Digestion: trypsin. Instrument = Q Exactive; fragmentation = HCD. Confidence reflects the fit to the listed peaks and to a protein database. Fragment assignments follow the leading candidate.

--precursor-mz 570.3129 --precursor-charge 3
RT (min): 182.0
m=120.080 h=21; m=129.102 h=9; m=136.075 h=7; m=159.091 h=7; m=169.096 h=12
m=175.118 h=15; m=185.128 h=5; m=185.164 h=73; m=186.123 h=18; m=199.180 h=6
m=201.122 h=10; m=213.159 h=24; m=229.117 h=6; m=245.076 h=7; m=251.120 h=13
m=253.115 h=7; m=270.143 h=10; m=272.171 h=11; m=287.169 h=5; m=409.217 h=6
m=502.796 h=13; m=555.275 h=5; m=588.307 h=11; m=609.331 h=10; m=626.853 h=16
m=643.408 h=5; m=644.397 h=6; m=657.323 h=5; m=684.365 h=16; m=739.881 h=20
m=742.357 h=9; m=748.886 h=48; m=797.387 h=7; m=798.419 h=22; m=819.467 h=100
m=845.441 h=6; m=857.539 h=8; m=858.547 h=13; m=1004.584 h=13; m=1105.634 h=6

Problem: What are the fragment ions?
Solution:
175.118  y1 +R
409.217  y3 +SF
609.331  y5 +SL
819.467  y7 +PL
1004.584  y8 +K[Carbamidomethyl]
502.796  y8^2
1105.634  y9 +T
626.853  y10^2 +F
684.365  y11^2 +D
748.886  y12^2 +E
798.419  y13^2 +V
213.159  b2 +IV
739.881  y12-H2O^2
185.164  a2
201.122  LS internal
229.117  VE internal
245.076  ED internal
287.169  TK[Carbamidomethyl] internal
120.080  imm(F)

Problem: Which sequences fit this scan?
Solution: IVEDFTK[Carbamidomethyl]PLSLSFR
Chance of being right: 90%

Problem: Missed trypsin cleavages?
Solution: None present.

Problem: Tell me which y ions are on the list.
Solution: y1, y3, y5, y7, y8, y9, y10, y11, y12 and y13.